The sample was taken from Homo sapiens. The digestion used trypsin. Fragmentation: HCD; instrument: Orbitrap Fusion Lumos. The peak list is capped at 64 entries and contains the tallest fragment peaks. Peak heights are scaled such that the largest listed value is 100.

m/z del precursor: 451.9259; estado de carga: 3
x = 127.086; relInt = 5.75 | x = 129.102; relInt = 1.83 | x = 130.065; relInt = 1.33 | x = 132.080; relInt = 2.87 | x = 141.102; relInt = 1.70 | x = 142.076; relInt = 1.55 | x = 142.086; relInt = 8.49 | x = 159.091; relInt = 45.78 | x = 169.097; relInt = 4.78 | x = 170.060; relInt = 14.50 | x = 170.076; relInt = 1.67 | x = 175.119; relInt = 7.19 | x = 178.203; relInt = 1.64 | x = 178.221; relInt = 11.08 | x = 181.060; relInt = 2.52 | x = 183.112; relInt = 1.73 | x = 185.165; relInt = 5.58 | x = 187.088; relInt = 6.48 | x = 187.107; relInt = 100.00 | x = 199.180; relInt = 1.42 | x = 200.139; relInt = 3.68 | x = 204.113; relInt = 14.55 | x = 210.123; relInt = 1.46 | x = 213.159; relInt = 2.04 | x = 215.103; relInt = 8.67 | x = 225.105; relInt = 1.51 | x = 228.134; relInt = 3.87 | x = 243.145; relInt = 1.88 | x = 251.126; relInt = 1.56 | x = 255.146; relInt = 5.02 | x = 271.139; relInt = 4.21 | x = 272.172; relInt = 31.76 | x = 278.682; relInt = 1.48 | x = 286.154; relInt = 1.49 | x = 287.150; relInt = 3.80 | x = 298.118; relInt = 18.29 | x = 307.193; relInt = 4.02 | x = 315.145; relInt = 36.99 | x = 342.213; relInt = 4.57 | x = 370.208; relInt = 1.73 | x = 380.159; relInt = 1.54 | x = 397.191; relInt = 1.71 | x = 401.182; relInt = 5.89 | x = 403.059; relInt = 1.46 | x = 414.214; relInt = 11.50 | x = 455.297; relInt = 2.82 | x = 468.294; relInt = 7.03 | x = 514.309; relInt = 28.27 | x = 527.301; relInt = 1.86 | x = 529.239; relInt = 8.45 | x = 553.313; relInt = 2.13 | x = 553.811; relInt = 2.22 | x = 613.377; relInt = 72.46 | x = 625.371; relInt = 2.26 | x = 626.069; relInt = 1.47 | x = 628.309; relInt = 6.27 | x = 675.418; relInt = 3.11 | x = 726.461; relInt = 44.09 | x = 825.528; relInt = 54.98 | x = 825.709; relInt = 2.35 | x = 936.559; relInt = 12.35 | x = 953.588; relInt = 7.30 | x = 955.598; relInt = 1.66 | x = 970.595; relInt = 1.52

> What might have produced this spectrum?
DVWQVIVK(gg)PR
How sure: 0.99
Next best: nothing close

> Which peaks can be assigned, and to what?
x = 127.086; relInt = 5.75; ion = n/a | x = 129.102; relInt = 1.83; ion = n/a | x = 130.065; relInt = 1.33; ion = n/a | x = 132.080; relInt = 2.87; ion = n/a | x = 141.102; relInt = 1.70; ion = n/a | x = 142.076; relInt = 1.55; ion = n/a | x = 142.086; relInt = 8.49; ion = n/a | x = 159.091; relInt = 45.78; ion = imm. W | x = 169.097; relInt = 4.78; ion = n/a | x = 170.060; relInt = 14.50; ion = n/a | x = 170.076; relInt = 1.67; ion = n/a | x = 175.119; relInt = 7.19; ion = y1 | x = 178.203; relInt = 1.64; ion = n/a | x = 178.221; relInt = 11.08; ion = n/a | x = 181.060; relInt = 2.52; ion = n/a | x = 183.112; relInt = 1.73; ion = n/a | x = 185.165; relInt = 5.58; ion = int. VI-CO | x = 187.088; relInt = 6.48; ion = n/a | x = 187.107; relInt = 100.00; ion = a2 | x = 199.180; relInt = 1.42; ion = n/a | x = 200.139; relInt = 3.68; ion = int. QV-CO | x = 204.113; relInt = 14.55; ion = n/a | x = 210.123; relInt = 1.46; ion = n/a | x = 213.159; relInt = 2.04; ion = int. VI | x = 215.103; relInt = 8.67; ion = b2 | x = 225.105; relInt = 1.51; ion = n/a | x = 228.134; relInt = 3.87; ion = int. QV | x = 243.145; relInt = 1.88; ion = n/a | x = 251.126; relInt = 1.56; ion = n/a | x = 255.146; relInt = 5.02; ion = y2-NH3 | x = 271.139; relInt = 4.21; ion = n/a | x = 272.172; relInt = 31.76; ion = y2 | x = 278.682; relInt = 1.48; ion = n/a | x = 286.154; relInt = 1.49; ion = int. VW | x = 287.150; relInt = 3.80; ion = int. WQ-CO | x = 298.118; relInt = 18.29; ion = n/a | x = 307.193; relInt = 4.02; ion = y4^2 | x = 315.145; relInt = 36.99; ion = int. WQ | x = 342.213; relInt = 4.57; ion = int. VK(gg) | x = 370.208; relInt = 1.73; ion = n/a | x = 380.159; relInt = 1.54; ion = n/a | x = 397.191; relInt = 1.71; ion = n/a | x = 401.182; relInt = 5.89; ion = b3 | x = 403.059; relInt = 1.46; ion = n/a | x = 414.214; relInt = 11.50; ion = int. VWQ | x = 455.297; relInt = 2.82; ion = int. IVK(gg) | x = 468.294; relInt = 7.03; ion = n/a | x = 514.309; relInt = 28.27; ion = y3 | x = 527.301; relInt = 1.86; ion = int. WQVI | x = 529.239; relInt = 8.45; ion = b4 | x = 553.313; relInt = 2.13; ion = n/a | x = 553.811; relInt = 2.22; ion = n/a | x = 613.377; relInt = 72.46; ion = y4 | x = 625.371; relInt = 2.26; ion = n/a | x = 626.069; relInt = 1.47; ion = n/a | x = 628.309; relInt = 6.27; ion = b5 | x = 675.418; relInt = 3.11; ion = n/a | x = 726.461; relInt = 44.09; ion = y5 | x = 825.528; relInt = 54.98; ion = y6 | x = 825.709; relInt = 2.35; ion = n/a | x = 936.559; relInt = 12.35; ion = y7-NH3 | x = 953.588; relInt = 7.30; ion = y7 | x = 955.598; relInt = 1.66; ion = n/a | x = 970.595; relInt = 1.52; ion = n/a